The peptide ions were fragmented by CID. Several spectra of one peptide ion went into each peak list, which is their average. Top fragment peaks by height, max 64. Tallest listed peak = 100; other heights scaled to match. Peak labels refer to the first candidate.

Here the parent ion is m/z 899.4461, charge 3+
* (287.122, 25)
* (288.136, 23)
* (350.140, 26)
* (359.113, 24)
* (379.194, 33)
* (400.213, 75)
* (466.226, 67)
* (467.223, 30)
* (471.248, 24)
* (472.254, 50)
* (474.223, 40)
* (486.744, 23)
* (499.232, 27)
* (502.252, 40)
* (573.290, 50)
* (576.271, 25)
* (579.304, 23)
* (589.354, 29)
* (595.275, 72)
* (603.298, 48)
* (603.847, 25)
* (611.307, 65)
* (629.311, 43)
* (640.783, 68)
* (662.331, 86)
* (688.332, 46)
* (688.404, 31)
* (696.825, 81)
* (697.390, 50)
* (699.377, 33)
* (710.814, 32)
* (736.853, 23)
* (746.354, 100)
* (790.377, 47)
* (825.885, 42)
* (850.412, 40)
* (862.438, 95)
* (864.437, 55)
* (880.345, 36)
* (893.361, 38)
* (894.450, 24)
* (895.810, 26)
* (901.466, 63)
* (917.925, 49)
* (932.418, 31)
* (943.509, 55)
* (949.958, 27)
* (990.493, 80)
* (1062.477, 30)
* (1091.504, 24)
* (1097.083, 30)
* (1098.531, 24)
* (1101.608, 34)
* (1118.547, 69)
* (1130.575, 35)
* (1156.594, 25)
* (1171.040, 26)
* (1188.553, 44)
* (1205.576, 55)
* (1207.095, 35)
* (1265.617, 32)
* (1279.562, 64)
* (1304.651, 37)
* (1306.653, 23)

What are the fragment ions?
y3 +TMK: 379.194
y4 +S: 466.226
y5 +L: 579.304
y7 +PW: 862.438
y8 +Q: 990.493
y9 +Q: 1118.547
y10 +S: 1205.576
y10^2: 603.298
y11 +V: 1304.651
y19^2: 1098.531
b4: 400.213
b6 +TQ: 629.311
b9 +STD: 932.418
b12 +FAE: 1279.562
y8-18^2: 486.744
y10-17: 1188.553
b6-18: 611.307
int QITQ: 471.248
y4 M+1: 467.223

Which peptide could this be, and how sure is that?
- SAQITQSTDFAELVSQQPWLSTMK 0.99

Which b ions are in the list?
b4, b6, b9 and b12.

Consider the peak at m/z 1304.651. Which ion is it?
The signal at m/z 1304.651 is annotated y11: the last 11 residues (VSQQPWLSTMK), charge 1+.

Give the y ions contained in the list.
y3, y4, y5, y7, y8, y9, y10, y11 and y19.